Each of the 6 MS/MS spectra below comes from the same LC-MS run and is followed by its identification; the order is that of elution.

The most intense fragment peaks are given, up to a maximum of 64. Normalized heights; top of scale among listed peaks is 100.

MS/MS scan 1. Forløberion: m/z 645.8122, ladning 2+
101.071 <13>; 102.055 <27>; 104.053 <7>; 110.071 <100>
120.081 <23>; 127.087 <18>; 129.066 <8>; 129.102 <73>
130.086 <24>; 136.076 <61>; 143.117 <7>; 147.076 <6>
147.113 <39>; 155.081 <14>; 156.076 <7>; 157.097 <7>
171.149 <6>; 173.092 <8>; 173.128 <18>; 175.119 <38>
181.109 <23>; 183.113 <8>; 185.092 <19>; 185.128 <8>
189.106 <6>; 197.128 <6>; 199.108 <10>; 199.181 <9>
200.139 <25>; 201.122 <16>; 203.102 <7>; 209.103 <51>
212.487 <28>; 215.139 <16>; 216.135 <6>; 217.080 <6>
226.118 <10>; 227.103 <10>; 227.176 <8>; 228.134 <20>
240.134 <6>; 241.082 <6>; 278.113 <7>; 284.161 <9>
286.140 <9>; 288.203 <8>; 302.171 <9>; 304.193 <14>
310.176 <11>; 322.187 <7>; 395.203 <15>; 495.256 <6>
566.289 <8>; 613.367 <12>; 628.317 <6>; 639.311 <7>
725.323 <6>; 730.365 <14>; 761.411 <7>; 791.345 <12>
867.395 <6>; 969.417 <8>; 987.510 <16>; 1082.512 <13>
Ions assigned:
| m/z | ion |
|---|---|
| 147.113 | y1 +K |
| 310.176 | y2 +Y |
| 495.256 | y4 +AN |
| 566.289 | y5 +A |
| 969.417 | y8 +C[+58.0055]EI |
| 1082.512 | y9 +I |
| 209.103 | b2 +HA |
| 322.187 | b3 +I |
| 725.323 | b6 +C[+58.0055]EI |
| 867.395 | b8 +AA |
| 129.102 | y1-18 |
| 130.086 | y1-17 |
| 181.109 | a2 |
| 102.055 | imm. E |
| 110.071 | imm. H |
| 136.076 | imm. Y |
Shortlist:
1) HAIC[+58.0055]EIAANYK 0.99
PTMs: carboxymethylation on C4
Precursor mass error: +1.9 ppm
Backbone bonds with an ion: 7 of 10
Precursor neutral mass: 1289.610 Da
Order not shown by the fragments: H1-A2, C4-I6

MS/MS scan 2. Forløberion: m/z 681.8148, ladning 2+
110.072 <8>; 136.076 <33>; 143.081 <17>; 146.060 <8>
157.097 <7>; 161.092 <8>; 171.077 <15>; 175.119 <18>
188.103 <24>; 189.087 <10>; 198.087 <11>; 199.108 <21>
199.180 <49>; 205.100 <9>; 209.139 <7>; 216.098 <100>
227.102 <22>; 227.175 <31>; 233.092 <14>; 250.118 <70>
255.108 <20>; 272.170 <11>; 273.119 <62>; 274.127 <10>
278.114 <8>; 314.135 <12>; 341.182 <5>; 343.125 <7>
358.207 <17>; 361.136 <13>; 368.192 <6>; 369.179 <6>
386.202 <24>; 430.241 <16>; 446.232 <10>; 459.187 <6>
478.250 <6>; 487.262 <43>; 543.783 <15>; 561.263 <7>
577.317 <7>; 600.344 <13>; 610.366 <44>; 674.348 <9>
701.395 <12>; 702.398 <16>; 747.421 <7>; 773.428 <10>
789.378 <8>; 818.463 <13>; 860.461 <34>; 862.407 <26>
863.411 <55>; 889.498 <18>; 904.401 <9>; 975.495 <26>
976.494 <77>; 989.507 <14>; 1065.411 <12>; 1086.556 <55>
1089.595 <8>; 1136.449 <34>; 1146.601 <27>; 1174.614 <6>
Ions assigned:
| m/z | ion |
|---|---|
| 175.119 | y1 +R |
| 446.232 | y4 +EAA |
| 561.263 | y5 +D |
| 674.348 | y6 +L |
| 789.378 | y7 +D |
| 904.401 | y8 +D |
| 1065.411 | y9 +C[+58.0055] |
| 1136.449 | y10 +A |
| 227.175 | b2 +IL |
| 199.180 | a2 |
Shortlist:
1) ILAC[+58.0055]DDLDEAAR 0.90
PTMs: carboxymethylation on C4
Precursor mass error: +1.3 ppm
Backbone bonds with an ion: 8 of 11
Precursor neutral mass: 1361.615 Da
Order not shown by the fragments: E9-A11
Looks chimeric with: NYPESYPQLPR (2+, m/z 682.34): y2 272.170, b2 278.114, y5 610.366, y6 773.428, y7 860.461, y8 989.507, y9 1086.556

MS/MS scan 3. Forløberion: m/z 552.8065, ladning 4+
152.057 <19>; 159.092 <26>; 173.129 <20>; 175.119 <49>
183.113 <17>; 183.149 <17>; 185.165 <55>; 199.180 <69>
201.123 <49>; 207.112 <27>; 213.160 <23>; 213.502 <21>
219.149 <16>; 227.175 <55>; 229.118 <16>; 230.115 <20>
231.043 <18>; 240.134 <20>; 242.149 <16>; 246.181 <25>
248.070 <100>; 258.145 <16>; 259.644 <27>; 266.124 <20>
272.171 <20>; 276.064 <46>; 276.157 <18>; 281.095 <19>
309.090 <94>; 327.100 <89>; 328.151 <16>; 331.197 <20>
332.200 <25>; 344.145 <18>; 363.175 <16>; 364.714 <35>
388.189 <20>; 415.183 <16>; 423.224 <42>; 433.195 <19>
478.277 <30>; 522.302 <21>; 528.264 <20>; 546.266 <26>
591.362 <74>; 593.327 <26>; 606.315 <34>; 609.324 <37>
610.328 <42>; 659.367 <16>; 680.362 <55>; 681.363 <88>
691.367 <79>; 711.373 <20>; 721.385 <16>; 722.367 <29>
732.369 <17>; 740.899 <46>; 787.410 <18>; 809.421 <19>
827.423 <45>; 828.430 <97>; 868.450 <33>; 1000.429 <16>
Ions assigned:
| m/z | ion |
|---|---|
| 175.119 | y1 +R |
| 732.369 | y6 |
| 606.315 | y10(2+) |
| 691.367 | y12(2+) +GL |
| 740.899 | y13(2+) +V |
| 809.421 | y14(2+) +H |
| 266.124 | b2 +HQ |
| 478.277 | b4 +VL |
| 591.362 | b5 +L |
| 364.714 | b6(2+) +H |
Shortlist:
1) HQVLLHVGLPPREPVLSC[+58.0055]R 0.90
PTMs: carboxymethylation on C18
Precursor mass error: -1.3 ppm
Backbone bonds with an ion: 8 of 18
Precursor neutral mass: 2207.197 Da
Order not shown by the fragments: H1-Q2, V3-L4, G8-L9, P10-E13, P14-C18
Looks chimeric with: HAHSILQFQFAEVK (3+, m/z 552.29): y2 246.181, b4 433.195, y5 593.327, b6 659.367, y6 721.385, y7 868.450

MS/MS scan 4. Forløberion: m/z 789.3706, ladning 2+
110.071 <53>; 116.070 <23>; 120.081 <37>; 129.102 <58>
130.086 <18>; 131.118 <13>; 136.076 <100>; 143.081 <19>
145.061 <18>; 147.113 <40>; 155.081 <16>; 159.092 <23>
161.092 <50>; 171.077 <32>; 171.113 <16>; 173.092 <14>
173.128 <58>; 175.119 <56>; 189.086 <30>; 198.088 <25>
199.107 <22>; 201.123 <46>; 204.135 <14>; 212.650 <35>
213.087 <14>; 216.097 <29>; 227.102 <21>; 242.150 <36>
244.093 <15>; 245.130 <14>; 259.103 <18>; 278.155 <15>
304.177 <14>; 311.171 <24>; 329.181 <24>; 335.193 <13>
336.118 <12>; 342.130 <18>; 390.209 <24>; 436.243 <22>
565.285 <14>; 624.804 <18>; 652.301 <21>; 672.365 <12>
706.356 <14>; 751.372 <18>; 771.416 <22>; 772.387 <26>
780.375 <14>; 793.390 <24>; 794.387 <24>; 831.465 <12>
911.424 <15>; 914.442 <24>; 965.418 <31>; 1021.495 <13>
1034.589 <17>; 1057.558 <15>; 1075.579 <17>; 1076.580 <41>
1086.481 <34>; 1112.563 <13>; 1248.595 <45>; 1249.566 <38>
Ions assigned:
| m/z | ion |
|---|---|
| 175.119 | y1 +R |
| 390.209 | y3 +TN |
| 652.301 | y5 +FD |
| 751.372 | y6 +V |
| 914.442 | y7 +Y |
| 1086.481 | y9 +GD |
| 216.097 | b2 +QS |
| 329.181 | b3 +L |
| 198.088 | b2-18 |
| 311.171 | b3-18 |
| 336.118 | int(YGD) |
| 120.081 | imm. F |
| 136.076 | imm. Y |
Shortlist:
1) QSLYGDYVFDTNR 0.90
PTMs: none
Precursor mass error: +6.9 ppm
Backbone bonds with an ion: 8 of 12
Precursor neutral mass: 1576.727 Da
Order not shown by the fragments: Q1-S2, G5-D6, F9-D10, T11-N12

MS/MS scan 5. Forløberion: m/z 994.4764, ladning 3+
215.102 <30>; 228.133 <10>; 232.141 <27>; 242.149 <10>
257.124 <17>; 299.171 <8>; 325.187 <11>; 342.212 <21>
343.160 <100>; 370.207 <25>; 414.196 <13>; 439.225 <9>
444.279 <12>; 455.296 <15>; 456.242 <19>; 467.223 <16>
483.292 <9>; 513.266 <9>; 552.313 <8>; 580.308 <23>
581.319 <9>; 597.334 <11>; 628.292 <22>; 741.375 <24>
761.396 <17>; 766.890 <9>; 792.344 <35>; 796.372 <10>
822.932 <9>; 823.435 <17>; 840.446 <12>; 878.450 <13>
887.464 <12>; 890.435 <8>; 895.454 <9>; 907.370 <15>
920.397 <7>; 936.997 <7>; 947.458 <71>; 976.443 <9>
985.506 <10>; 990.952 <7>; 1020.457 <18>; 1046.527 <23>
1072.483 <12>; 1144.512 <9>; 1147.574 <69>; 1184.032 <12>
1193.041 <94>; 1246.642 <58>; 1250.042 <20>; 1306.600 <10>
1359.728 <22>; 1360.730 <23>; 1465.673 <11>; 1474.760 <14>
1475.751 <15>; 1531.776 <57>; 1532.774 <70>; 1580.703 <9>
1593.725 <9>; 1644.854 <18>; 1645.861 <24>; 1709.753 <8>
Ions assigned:
| m/z | ion |
|---|---|
| 232.141 | y2 +GR |
| 792.344 | y8 |
| 907.370 | y9 +D |
| 1020.457 | y10 +L |
| 1465.673 | y14 |
| 1580.703 | y15 +D |
| 1709.753 | y16 +E |
| 990.952 | y19(2+) +ASL |
| 1072.483 | y20(2+) +Y |
| 1144.512 | y22(2+) +GS |
| 1193.041 | y23(2+) +P |
| 1306.600 | y25(2+) +LN |
| 242.149 | b3 +LGA |
| 299.171 | b4 +G |
| 370.207 | b5 +A |
| 483.292 | b6 +L |
| 597.334 | b7 +N |
| 1184.032 | y23-18(2+) |
| 580.308 | b7-17 |
| 342.212 | a5 |
| 455.296 | a6 |
| 257.124 | int(GAGA) |
| 325.187 | int(LNP) |
Shortlist:
1) LGAGALNPGSYASLEDTSEKLDGTASEDGR 0.90
PTMs: none
Precursor mass error: +5.9 ppm
Backbone bonds with an ion: 15 of 29
Precursor neutral mass: 2980.407 Da
Order not shown by the fragments: L1-A3, G9-S10, A12-L14, T17-K20, G23-D28, G29-R30

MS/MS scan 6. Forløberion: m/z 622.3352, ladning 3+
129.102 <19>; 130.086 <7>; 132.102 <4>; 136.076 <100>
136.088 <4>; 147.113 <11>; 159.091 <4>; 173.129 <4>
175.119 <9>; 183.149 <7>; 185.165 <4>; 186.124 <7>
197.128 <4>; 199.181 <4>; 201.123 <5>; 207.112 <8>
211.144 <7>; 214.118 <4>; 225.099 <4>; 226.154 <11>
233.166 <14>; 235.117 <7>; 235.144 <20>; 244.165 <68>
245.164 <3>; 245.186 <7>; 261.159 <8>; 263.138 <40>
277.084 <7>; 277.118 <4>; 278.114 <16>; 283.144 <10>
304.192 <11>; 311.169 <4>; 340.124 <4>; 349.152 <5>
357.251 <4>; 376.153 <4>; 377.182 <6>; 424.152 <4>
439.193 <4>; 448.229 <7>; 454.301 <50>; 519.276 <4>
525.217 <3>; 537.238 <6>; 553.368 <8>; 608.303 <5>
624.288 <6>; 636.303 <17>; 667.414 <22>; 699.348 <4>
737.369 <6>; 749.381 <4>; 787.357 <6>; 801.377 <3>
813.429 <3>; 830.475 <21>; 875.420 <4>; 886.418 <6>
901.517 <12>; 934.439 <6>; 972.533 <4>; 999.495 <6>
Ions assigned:
| m/z | ion |
|---|---|
| 147.113 | y1 +K |
| 244.165 | y2 +P |
| 357.251 | y3 +L |
| 454.301 | y4 +P |
| 553.368 | y5 +V |
| 667.414 | y6 +N |
| 830.475 | y7 +Y |
| 901.517 | y8 +A |
| 972.533 | y9 +A |
| 261.159 | b2 +LF |
| 537.238 | b4 +EM[+15.9949] |
| 636.303 | b5 +V |
| 749.381 | b6 +L |
| 129.102 | y1-18 |
| 130.086 | y1-17 |
| 226.154 | y2-18 |
| 875.420 | b8-18 |
| 233.166 | a2 |
| 183.149 | int(PL-28) |
| 186.124 | int(NV-28) |
| 197.128 | int(VP) |
| 211.144 | int(PL) |
| 214.118 | int(NV) |
| 277.084 | int(EM[+15.9949]) |
| 277.118 | int(FE) |
| 278.114 | int(YN) |
| 311.169 | int(NVP) |
| 349.152 | int(AYN) |
| 376.153 | int(EM[+15.9949]V) |
| 377.182 | int(YNV) |
| 424.152 | int(FEM[+15.9949]) |
| 136.076 | imm. Y |
Shortlist:
1) LFEM[+15.9949]VLGSAAYNVPLPK 0.99
PTMs: oxidation on M4
Precursor mass error: +1.8 ppm
Backbone bonds with an ion: 13 of 16
Precursor neutral mass: 1863.984 Da
Order not shown by the fragments: L1-F2, E3-M4, G7-S8

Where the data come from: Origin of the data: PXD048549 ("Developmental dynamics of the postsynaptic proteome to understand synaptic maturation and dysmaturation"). The study covers Callithrix jacchus and Mus musculus. Postsynaptic density purified by differential and sucrose gradient centrifugation; reduction, carboxymethylation, desalting, trypsin digestion; nano-LC C18 250 min gradient on Q Exactive HF-X, positive mode, top-10 data-dependent acquisition, label-free quantification. Protease used: trypsin. Instrument: Q Exactive HF-X (fragmentation by HCD).